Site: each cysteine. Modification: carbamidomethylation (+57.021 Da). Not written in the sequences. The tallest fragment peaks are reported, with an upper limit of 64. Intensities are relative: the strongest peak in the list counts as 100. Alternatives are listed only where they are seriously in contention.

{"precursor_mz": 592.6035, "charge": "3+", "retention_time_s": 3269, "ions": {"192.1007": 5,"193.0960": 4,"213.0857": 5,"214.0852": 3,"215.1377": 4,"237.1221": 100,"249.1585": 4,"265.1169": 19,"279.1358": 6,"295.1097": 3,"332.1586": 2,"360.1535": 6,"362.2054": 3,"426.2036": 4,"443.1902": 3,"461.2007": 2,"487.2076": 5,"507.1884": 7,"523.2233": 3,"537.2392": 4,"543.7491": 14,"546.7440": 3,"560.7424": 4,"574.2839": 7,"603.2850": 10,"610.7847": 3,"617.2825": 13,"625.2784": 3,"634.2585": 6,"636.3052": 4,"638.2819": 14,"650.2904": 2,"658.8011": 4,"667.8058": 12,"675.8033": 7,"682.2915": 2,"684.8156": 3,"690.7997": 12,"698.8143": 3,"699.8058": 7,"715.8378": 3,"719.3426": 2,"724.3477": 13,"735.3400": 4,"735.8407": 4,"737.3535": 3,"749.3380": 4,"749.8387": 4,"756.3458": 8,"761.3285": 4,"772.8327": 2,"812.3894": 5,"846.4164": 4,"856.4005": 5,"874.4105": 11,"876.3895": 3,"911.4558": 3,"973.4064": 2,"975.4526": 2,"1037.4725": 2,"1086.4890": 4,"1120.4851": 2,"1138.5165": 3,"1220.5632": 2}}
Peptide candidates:
1) TYLNGDHVTHPDFM(ox)L - 0.99
Mods: oxidation on M14
Chemical formula: C79H114N20O25S
Precursor mass error: -5.5 ppm
Matched intensity: 62%
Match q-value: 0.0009
From protein: Glutathione S-transferase class-mu 26 kDa isozyme (P08515)
Precursor neutral mass: 1774.789 Da
Stretches of unproven order: T1-Y2, N4-H7, T9-H10, P11-D12, M14-L15
Peak labels:
int. PD: 213.0857
y2-CH4SO: 215.1377
a2: 237.1221
b2: 265.1169
y2: 279.1358
int. FM(ox): 295.1097
int. PDF: 360.1535
y3-CH4SO: 362.2054
y3: 426.2036
int. PDFM(ox): 507.1884
y4-H2O: 523.2233
y5-CH4SO: 574.2839
y5: 638.2819
y12-CH4SO^2: 667.8058
b12^2: 675.8033
y12-H2O^2: 690.7997
y12^2: 699.8058
y13-CH4SO^2: 724.3477
b13^2: 749.3380
b13^2 iso1: 749.8387
y13^2: 756.3458
y7-CH4SO: 812.3894
y7: 876.3895
y8-CH4SO: 911.4558
y8: 975.4526
b10: 1138.5165
y11-CH4SO: 1220.5632

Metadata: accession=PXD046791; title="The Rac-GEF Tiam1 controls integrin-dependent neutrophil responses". The sample was sourced from Mus musculus. Conditions of this sample: material: neutrophils; treatment: fMLP; bait GST-Rac1-G15A; extract: GST-Rac1-G15A pull-down, high-pH reversed-phase fractions. Digestion of the proteins employed trypsin. Acquisition: HCD on Orbitrap Fusion Lumos.